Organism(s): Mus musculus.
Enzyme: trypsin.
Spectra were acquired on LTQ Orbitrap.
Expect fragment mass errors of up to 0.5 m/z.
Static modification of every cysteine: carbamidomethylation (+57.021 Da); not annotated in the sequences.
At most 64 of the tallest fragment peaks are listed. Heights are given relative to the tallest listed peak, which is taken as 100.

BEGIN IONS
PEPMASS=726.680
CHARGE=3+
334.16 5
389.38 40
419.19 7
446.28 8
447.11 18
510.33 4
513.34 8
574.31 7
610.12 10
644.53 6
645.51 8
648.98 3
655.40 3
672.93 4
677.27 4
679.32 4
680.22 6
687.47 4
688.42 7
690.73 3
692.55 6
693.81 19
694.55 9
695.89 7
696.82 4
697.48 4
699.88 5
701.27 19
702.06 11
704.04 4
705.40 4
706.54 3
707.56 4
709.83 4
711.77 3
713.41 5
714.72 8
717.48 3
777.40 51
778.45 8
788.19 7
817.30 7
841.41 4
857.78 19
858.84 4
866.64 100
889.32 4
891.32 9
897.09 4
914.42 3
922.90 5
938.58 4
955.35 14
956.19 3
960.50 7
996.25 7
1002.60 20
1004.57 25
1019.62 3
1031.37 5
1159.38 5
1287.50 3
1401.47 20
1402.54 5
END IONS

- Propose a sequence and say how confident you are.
  * VAYIPDETAAQQNPS(+79.97)PQLR (0.99)

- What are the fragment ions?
  334.16 is b_3 | 389.38 is y_6++ | 447.11 is b_4 | 513.34 is y_4 | 574.31 is y_9++ | 610.12 is y_10++ | 644.53 is b_12++ | 645.51 is y_11++ | 679.32 is y_6-H3PO4 | 680.22 is y_5 | 695.89 is y_12++ | 701.27 is b_13++ | 777.40 is y_6 | 778.45 is y_6 isotope | 857.78 is y_15-H2O++ or y_15-NH3++ | 866.64 is y_15++ | 889.32 is b_8 | 891.32 is y_7 | 897.09 is b_17-H3PO4++ | 922.90 is y_16++ | 955.35 is y_17-H3PO4++ | 960.50 is b_9 | 1002.60 is b_18++ | 1004.57 is y_17++ | 1019.62 is y_8 | 1287.50 is b_12 | 1401.47 is b_13 | 1402.54 is b_13 isotope

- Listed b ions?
  b3, b4, b8, b9, b12, b13 and b18.

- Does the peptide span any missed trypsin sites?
  None.